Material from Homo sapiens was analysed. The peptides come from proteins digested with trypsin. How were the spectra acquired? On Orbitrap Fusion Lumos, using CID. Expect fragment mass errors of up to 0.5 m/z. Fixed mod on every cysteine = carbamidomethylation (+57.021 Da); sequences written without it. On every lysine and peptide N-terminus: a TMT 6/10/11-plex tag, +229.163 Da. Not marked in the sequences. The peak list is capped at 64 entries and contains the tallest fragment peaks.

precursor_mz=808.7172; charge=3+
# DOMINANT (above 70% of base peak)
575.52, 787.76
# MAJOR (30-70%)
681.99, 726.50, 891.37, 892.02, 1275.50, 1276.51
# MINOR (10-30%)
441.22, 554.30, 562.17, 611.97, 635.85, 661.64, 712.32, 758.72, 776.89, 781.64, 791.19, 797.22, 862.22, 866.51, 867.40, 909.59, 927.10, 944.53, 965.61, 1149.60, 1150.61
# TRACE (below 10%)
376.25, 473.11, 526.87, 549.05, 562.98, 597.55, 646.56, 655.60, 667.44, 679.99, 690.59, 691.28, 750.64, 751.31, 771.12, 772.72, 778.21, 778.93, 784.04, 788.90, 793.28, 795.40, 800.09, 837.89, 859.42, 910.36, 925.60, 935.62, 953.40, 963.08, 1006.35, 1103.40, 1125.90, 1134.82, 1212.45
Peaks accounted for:
* 441.22 = y3
* 526.87 = y9++
* 554.30 = y4
* 575.52 = y10++
* 661.64 = y12++
* 667.44 = y5
* 712.32 = b4
* 795.40 = y6
* 859.42 = b5
* 866.51 = y7
* 867.40 = y7 iso1
* 927.10 = b15-H2O++
* 965.61 = y8
* 1103.40 = b7
* 1125.90 = b18++
* 1149.60 = y10
* 1150.61 = y10 iso1
* 1275.50 = b9
Sequence: DGFYM[Oxidation]EDGDPSVAQLLHER (confidence 99%)
PTMs: oxidation on M5; Formula: C102[13C]4H159N26[15N]O36S; Mass error: +1.3 ppm; Backbone bonds with an ion: 12 of 18; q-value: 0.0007; Neutral mass: 2423.130 Da; Order not fixed by the main ion series: D1-Y4, E6-D7, G8-D9, H17-E18